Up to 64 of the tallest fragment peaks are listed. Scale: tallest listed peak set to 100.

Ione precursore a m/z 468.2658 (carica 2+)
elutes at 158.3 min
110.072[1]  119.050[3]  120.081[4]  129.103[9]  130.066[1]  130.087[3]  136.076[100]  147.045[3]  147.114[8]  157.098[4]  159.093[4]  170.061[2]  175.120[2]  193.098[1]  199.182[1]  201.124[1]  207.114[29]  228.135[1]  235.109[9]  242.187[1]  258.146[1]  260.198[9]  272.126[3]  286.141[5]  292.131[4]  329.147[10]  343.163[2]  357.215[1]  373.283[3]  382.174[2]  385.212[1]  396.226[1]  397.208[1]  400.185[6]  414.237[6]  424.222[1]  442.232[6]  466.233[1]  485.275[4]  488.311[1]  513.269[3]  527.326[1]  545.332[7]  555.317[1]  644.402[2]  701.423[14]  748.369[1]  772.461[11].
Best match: YAGVGDIIK
Match confidence: 0.99
Modified residues: none
Bonds covered: 8 of 8
Observed mass: 934.517 Da
Order not fixed by the main ion series: none
Labelled peaks: imm(Y) 136.076; a2 207.114; y7 701.423; y8 772.461; internal GVGD 329.147; y2 260.198; y1-H2O 129.103; b2 235.109; y1 147.114; y5 545.332; internal GDI 286.141; b3 292.131; internal GV 157.098; y1-NH3 130.087; y3 373.283; internal VGD 272.126; y6 644.402; y5-H2O 527.326; y4 488.311; y2-H2O 242.187; internal VGDI 385.212; internal AGV 228.135

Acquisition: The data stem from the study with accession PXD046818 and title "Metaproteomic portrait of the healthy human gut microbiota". Sample details: organism: human gut metagenome; material: feces; clinical group: healthy. enzyme=trypsin. Setup: orbitrap, HCD.